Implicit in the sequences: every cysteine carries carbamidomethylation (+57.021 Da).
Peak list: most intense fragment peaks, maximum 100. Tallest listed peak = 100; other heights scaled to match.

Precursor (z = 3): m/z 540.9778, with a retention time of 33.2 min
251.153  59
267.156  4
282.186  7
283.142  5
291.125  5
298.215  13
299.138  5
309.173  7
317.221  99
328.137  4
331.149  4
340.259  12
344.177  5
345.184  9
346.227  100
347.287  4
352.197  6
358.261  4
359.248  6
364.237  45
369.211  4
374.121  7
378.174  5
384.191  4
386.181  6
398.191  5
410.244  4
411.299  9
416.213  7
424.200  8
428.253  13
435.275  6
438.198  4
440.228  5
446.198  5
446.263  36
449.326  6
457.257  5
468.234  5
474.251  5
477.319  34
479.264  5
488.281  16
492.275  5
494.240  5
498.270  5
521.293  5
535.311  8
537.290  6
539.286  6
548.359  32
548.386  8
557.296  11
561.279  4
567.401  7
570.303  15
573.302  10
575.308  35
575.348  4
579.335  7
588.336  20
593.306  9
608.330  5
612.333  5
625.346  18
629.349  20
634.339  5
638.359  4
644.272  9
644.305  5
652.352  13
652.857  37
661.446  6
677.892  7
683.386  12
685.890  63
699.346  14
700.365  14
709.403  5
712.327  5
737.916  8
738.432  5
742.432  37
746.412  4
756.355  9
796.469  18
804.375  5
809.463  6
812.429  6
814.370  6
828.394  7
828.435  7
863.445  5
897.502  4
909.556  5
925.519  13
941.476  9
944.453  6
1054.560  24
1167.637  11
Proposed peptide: HLLLAIRNDEEIGK
Posterior probability: 0.50
Alternatives: HLLLAIRNDEELGK, probability 0.50
Precursor neutral mass: 1619.912 Da
Peak assignments, taking the likeliest candidate:
b2 251.15
int LLA 298.22
y3 317.22
b3-H2O 346.23
b3 364.24
int DEE 374.12
int RND 386.18
int LLLA 411.30
y4-H2O 428.25
y4 446.26
a4 449.33
b4 477.32
y9^2+ 537.29
b5 548.36
y5-H2O 557.30
y5 575.31
b10-H2O^2+ 579.34
b10^2+ 588.34
y11^2+ 629.35
b11^2+ 652.86
b6 661.45
y12^2+ 685.89
b12^2+ 709.40
b13^2+ 737.92
y13^2+ 742.43
y7 804.38

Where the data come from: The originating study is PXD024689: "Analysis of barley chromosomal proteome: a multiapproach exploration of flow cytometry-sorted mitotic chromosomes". The origin of the sample is Hordeum vulgare. The peptides result from digestion with trypsin. The mass spectrometer was maXis.